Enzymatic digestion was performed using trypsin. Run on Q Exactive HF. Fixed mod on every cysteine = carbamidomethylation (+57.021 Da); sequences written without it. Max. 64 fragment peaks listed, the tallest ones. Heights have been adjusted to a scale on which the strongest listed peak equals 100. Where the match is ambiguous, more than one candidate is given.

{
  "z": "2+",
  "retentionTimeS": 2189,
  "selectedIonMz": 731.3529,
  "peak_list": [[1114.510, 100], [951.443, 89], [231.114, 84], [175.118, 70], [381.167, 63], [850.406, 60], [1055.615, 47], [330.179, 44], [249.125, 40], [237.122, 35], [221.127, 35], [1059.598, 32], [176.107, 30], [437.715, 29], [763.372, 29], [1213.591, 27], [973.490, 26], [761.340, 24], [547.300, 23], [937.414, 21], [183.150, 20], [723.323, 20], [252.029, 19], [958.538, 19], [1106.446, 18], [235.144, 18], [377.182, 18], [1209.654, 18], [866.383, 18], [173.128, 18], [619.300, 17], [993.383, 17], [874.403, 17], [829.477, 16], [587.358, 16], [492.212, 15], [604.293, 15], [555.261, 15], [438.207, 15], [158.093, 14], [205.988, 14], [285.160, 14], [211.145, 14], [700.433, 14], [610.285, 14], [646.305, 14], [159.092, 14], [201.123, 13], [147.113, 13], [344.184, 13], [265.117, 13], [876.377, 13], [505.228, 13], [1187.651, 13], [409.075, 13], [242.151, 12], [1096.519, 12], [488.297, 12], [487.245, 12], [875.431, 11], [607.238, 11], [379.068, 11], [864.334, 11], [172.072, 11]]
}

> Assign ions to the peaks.
175.118: y(1) +R | 547.300: y(4) +LQM | 763.372: y(6) +SE | 850.406: y(7) +S | 951.443: y(8) +T | 1114.510: y(9) +Y | 1213.591: y(10) +V | 249.125: b(2) +FT | 158.093: y(1)-NH3 | 1096.519: y(9)-H2O | 231.114: b(2)-H2O | 330.179: b(3)-H2O | 221.127: a(2) | 173.128: internal-TV-CO | 201.123: internal-TV | 237.122: internal-YT-CO | 242.151: internal-LQ | 265.117: internal-YT

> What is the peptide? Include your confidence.
* FTVYTSSELQMR [0.99]

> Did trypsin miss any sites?
None.

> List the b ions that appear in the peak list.
b2.

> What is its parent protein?
Sperm acrosome membrane-associated protein 1 (SPACA1, Q9HBV2), residues 197 to 208.